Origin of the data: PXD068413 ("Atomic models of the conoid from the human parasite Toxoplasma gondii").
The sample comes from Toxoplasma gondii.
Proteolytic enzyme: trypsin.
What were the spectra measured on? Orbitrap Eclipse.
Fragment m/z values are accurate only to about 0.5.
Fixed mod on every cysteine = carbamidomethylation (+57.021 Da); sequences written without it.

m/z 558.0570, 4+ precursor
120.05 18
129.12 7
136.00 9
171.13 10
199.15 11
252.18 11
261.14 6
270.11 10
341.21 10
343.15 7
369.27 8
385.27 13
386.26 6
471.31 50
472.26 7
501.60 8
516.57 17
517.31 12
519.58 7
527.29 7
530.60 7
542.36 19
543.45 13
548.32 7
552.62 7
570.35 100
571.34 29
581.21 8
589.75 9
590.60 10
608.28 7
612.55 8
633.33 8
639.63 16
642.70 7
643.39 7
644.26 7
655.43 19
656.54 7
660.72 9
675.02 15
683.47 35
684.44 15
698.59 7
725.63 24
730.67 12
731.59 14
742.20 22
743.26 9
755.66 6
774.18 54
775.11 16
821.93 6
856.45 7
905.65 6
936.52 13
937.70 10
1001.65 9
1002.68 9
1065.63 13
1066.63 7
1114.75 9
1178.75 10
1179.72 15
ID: RADQVLPTAVLEFEM(+15.99)KPLR (confident, 99%)
Formula: C99H165N27O29S
Error: +0.1 ppm
From protein: B-box zinc finger domain-containing protein (TGME49_242320, A0A125YZK2)
Protein's organism: Toxoplasma gondii
Residues the ladder does not order: R1-A2, F13-K16, P17-R19
Labelled peaks: 120.05 -> imm. F | 129.12 -> a1+ | 343.15 -> b3+ | 385.27 -> y3+ | 471.31 -> b4+ | 472.26 -> b4+ isotope | 516.57 -> y13+++ | 517.31 -> b10-H2O++ | 542.36 -> a5+ | 570.35 -> b5+ | 571.34 -> b5+ isotope | 589.75 -> y9++ | 639.63 -> y10++ | 643.39 -> y5-NH3+ | 655.43 -> a6+ | 675.02 -> y11++ | 683.47 -> b6+ | 684.44 -> b6+ isotope | 725.63 -> y12++ | 774.18 -> y13++ | 936.52 -> y7+ | 1001.65 -> y17++ | 1065.63 -> y8+ | 1066.63 -> y8+ isotope | 1178.75 -> y9+